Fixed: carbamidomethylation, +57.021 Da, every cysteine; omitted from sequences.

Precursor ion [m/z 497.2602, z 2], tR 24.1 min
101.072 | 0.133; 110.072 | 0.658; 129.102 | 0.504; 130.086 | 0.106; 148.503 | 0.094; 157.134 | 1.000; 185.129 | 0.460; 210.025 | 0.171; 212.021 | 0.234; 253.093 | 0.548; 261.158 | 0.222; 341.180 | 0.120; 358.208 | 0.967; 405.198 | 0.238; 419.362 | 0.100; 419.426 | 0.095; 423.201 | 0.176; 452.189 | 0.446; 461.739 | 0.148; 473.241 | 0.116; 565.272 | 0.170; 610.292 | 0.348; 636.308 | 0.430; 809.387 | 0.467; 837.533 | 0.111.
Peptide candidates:
1) ALAQHDPNK: 0.99
Chemical formula: C42H68N14O14 | Backbone bonds with an ion: 6 of 8 | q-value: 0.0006 | Precursor neutral mass: 992.506 Da
Fragment matches: 101.072: imm(Q), 110.072: imm(H), 129.102: y1-18, 130.086: y1-17, 157.134: a2, 185.129: b2, 253.093: HD internal, 261.158: y2, 341.180: y3-17, 358.208: y3, 405.198: y7(2+), 452.189: AQHD internal, 461.739: y8(2+), 473.241: y4, 610.292: y5, 636.308: b6, 809.387: y7

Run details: Protein digestion was performed with trypsin. Instrument: Q Exactive, HCD.